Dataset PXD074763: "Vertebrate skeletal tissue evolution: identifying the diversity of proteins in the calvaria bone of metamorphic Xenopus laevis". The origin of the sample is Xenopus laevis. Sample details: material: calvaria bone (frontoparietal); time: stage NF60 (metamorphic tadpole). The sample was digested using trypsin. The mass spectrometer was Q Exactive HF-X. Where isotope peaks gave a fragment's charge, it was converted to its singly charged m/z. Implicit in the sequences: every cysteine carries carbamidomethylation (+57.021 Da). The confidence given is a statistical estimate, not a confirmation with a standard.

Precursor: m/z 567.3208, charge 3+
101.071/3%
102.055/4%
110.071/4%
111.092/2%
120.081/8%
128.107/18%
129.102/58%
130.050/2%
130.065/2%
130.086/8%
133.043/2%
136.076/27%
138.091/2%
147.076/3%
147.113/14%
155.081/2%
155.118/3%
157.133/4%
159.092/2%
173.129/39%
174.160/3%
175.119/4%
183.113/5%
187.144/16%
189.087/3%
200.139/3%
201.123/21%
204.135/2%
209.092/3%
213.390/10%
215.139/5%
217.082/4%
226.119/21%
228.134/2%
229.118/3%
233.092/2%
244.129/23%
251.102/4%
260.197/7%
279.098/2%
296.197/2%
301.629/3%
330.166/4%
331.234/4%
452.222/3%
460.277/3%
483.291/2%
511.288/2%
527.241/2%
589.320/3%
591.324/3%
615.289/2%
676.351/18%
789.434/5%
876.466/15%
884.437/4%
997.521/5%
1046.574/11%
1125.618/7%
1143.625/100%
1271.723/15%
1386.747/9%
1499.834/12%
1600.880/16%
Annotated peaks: 147.113 y1, 260.197 y2, 331.234 y3, 460.277 y4, 589.320 y5, 676.351 y6, 789.434 y7, 876.466 y8, 1046.574 y10, 1143.625 y11, 1271.723 y12, 1386.747 y13, 1499.834 y14, 1600.880 y15, 201.123 b2, 129.102 y1-18, 130.086 y1-17, 330.166 y6-17^2, 1125.618 y11-18, 183.113 b2-18, 296.197 b3-18, 173.129 a2, 155.081 int. PG, 187.144 int. TI-28, 189.087 int. SE-28, 215.139 int. TI, 217.082 int. SE, 229.118 int. ID, 244.129 int. DK, 102.055 imm. E
Rank 1: VTIDKPGLSLSEEALK
ID confidence: 0.99
Modifications: none
Elemental formula: C75H130N18O26
Theoretical neutral mass: 1698.9404 Da
Share of listed intensity explained: 72%
Protein's organism: Xenopus laevis
Measured neutral mass: 1698.941 Da
Order not shown by the fragments: G7-L8